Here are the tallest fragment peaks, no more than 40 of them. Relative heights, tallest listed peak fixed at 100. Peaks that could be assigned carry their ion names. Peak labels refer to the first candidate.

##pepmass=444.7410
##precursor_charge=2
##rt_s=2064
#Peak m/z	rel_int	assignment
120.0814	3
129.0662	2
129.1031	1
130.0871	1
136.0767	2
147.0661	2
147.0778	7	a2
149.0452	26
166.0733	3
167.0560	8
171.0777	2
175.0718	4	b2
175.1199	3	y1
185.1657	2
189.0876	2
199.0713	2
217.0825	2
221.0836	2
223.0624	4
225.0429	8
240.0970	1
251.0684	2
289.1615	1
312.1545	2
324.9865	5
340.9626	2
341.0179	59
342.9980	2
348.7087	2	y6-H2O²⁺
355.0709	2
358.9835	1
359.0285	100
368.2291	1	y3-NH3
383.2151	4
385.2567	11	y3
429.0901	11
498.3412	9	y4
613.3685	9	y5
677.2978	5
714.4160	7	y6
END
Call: SSTDLPLR (confidence 0.99)
Molecular formula: C37H65N11O14
Monoisotopic mass: 887.4712 Da
Precursor error: -4.3 ppm
Explained intensity: 17%
Backbone bonds with an ion: 5 of 7
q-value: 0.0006
Source protein: DNA, SC102 (AO090102000137, Q2UB27)
Residues: 3-10
Species: Aspergillus oryzae

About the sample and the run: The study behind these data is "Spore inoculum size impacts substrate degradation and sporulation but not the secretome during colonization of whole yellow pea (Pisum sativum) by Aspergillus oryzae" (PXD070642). Species listed for the study: Lathyrus oleraceus and Aspergillus oryzae RIB40. The digesting enzyme was trypsin. The spectra were recorded on Orbitrap Exploris 480.